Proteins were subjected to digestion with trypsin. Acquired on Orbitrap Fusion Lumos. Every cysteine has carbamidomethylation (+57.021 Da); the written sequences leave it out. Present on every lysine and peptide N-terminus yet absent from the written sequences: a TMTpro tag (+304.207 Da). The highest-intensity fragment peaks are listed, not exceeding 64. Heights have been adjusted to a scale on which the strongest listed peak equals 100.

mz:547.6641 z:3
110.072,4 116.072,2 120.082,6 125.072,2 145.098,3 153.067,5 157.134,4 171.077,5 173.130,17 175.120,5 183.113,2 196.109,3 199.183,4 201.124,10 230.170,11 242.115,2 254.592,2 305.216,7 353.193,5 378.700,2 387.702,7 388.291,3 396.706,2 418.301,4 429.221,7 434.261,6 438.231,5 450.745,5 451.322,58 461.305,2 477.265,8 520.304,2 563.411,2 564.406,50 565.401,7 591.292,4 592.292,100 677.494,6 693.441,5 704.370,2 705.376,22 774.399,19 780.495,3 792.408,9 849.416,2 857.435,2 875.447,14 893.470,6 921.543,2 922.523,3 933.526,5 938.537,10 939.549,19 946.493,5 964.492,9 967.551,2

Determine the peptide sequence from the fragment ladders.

Precursor neutral mass is 1639.970 Da (m/z 547.6641, charge state 3+).

y series, C-terminal residue first, counted from water plus a proton (19.018):
y1 451.322: +432.304 = K(+304.21)
y2 564.406: +113.084 = L/I
y3 677.494: +113.088 = L/I
Remainder from the last y ion to MH+: 963.48 = a gap (residues unknown)

b ladder (N-terminus first), start = proton (1.007):
b2 477.265: +476.258 = a gap that could be D + G, after taking off the terminal +304.21
b3 592.292: +115.027 = D
b4 705.376: +113.084 = L/I
b5 792.408: +87.032 = S
b7 964.492: +172.084 = a gap that could be A + T
Whole peptide (MH+, less water) minus the last b ion: 658.48 = a gap (residues unknown)

The steps fix [gap 476.258]DLS[gap 172.084]LLK, where a mass stands for residues that they leave open. L is written for L/I.

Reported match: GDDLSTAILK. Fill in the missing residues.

(+304.21)-GD weighs 476.256, for the gap of 476.258.
TA weighs 172.085, for the gap of 172.084.
Total: 1639.964 Da calculated, 1639.970 Da from the precursor.

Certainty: 0.99
Labelled peaks: 173.130: internal-LS-CO | 183.113: internal-LS-H2O | 201.124: internal-LS | 305.216: cleaved tag | 451.322: y1 | 477.265: b2 | 564.406: y2 | 592.292: b3 | 677.494: y3 | 705.376: b4 | 774.399: b5-H2O | 792.408: b5 | 875.447: b6-H2O | 946.493: b7-H2O | 964.492: b7